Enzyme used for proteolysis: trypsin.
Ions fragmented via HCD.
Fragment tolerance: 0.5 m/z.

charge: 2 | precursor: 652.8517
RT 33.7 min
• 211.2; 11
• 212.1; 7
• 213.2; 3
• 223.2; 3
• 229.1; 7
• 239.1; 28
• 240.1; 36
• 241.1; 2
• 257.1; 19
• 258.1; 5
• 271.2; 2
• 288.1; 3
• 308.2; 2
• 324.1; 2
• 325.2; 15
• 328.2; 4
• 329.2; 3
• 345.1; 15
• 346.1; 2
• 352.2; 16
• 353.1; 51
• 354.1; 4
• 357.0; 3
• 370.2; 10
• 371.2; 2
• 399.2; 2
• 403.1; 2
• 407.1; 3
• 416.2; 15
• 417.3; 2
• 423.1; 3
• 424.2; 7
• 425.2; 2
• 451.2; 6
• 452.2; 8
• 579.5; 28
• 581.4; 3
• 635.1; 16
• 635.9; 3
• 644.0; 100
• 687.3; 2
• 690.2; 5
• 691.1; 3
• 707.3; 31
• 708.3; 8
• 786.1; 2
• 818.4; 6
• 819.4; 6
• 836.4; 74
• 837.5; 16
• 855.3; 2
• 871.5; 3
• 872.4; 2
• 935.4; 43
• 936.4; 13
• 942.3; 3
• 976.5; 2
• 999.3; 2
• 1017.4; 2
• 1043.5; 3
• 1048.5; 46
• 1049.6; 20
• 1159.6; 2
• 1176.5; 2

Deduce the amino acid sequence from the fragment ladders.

For precursor m/z 652.8517 and charge 2+: neutral mass 1303.689 Da.

From a start of water plus a proton (19.018), the y ions read from the C-terminal end:
y2 288.1: +269.1 = tentatively L/I + R, order unknown
y3 345.1: +57.0 = G
y4 416.2: +71.1 = A
y6 707.3: +291.1 = tentatively C(+57.02) + M, or K/Q + Y, order unknown
y7 836.4: +129.1 = E
y8 935.4: +99.0 = V
y9 1048.5: +113.1 = L/I
y10 1176.5: +128.0 = K/Q
MH+ minus the last y ion: 128.2 = K/Q

b ions read from the N-terminal end; the starting point is a proton (1.007):
b2 257.1: +256.1 = tentatively K/Q + K/Q
b3 370.2: +113.1 = L/I
b ion 1017.4: +647.2 = a stretch of undetermined residues
Subtract the last b ion from the whole peptide (MH+, less water): 269.3 = tentatively L/I + R, order unknown

These steps get as far as (K/Q)(K/Q)LVE[291.1]AG[269.1], leaving the gaps open. Any L could be I.

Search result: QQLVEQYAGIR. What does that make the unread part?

The gap of 291.1 is QY, calculated 291.122.
The gap of 269.1 is IR, calculated 269.185.
Peptide mass: 1303.688 Da (calculated).

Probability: 0.99
Annotated peaks: a2 229.1, b2-18 239.1, b2-17 240.1, b2 257.1, y2-17 271.2, y2 288.1, y3-17 328.2, y3 345.1, b3-18 352.2, b3-17 353.1, b3 370.2, b3 iso1 371.2, y4-17 399.2, y4 416.2, y4 iso1 417.3, b4-18 451.2, b4-17 452.2, b5-17 581.4, p-18^2 644.0, y6-17 690.2, y6-17 iso1 691.1, y6 707.3, y7-18 818.4, y7 836.4, y7 iso1 837.5, b7-18 871.5, y8 935.4, y8 iso1 936.4, b9 1017.4, y9 1048.5, y9 iso1 1049.6, y10-17 1159.6, y10 1176.5